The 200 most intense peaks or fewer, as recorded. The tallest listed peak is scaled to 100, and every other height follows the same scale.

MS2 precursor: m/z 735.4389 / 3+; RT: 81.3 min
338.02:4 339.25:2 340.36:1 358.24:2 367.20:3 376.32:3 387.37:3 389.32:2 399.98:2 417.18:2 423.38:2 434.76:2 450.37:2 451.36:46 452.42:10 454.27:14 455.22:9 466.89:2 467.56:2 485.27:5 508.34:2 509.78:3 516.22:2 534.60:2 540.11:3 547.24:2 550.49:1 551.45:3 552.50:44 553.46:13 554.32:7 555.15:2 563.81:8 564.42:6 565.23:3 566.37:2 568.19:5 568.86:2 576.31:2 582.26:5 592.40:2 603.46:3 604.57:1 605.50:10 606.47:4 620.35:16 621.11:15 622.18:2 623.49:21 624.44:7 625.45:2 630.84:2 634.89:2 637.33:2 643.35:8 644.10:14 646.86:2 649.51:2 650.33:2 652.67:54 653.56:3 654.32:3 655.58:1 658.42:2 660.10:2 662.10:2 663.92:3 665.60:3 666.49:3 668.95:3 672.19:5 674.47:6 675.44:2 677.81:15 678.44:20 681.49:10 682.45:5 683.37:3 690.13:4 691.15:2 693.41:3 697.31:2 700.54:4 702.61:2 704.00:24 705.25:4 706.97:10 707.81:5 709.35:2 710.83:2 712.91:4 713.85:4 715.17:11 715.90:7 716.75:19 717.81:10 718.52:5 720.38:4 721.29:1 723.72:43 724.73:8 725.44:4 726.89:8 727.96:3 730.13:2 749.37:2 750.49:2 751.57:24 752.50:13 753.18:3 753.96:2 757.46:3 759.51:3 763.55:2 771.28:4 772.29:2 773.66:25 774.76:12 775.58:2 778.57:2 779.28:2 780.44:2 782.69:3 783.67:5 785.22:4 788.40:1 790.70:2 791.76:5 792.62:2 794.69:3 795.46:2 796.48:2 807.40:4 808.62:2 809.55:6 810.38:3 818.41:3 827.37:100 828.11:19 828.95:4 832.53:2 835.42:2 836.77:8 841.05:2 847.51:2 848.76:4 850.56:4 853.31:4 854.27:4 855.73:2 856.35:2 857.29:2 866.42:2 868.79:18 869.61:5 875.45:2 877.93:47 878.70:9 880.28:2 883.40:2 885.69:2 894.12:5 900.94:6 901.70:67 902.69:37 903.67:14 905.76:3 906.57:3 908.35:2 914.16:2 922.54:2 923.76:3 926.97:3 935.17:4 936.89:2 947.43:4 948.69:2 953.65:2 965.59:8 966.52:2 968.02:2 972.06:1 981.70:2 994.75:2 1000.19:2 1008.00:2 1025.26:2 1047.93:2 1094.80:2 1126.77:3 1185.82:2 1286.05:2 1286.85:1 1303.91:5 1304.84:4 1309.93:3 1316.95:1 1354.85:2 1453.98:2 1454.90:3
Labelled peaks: 451.36 is y1; 552.50 is y2; 623.49 is y3; 751.57 is y4; 965.59 is y6; 1303.91 is y9; 652.67 is y9^2+; 716.75 is y10^2+; 376.32 is b1; 603.46 is b3; 674.47 is b4; 773.66 is b5; 901.70 is b6; 1126.77 is b8; 563.81 is b8^2+; 620.35 is b9^2+; 677.81 is b10^2+; 827.37 is b13^2+; 877.93 is b14^2+; 605.50 is y3-18; 868.79 is b14-18^2+; 452.42 is y1 M+1; 553.46 is y2 M+1; 604.57 is b3 M+1; 624.44 is y3 M+1; 675.44 is b4 M+1; 752.50 is y4 M+1; 774.76 is b5 M+1; 902.69 is b6 M+1; 966.52 is y6 M+1; 1304.84 is y9 M+1
Possible identities: {"(+304.21)-ALNAVQPQLDVQATK(+304.21)": "99%"}
Modified residues: a TMTpro tag on the N-terminus and a TMTpro tag on K15
Chemical formula: C85[13C]14H168N22[15N]4O29
Calculated mass: 2203.2822 Da
Matched intensity: 49%
Backbone bonds with an ion: 12 of 14
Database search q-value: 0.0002
Organism: Homo sapiens
Order not shown by the fragments: L2-N3, P7-Q8

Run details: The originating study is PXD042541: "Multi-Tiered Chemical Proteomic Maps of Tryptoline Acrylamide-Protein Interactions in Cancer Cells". Taxonomy: Homo sapiens. Sample conditions: strain: Ramos; material: cells. Protease used: trypsin. The technique used to fragment the peptides was CID. Expect fragment mass errors of up to 0.5 m/z.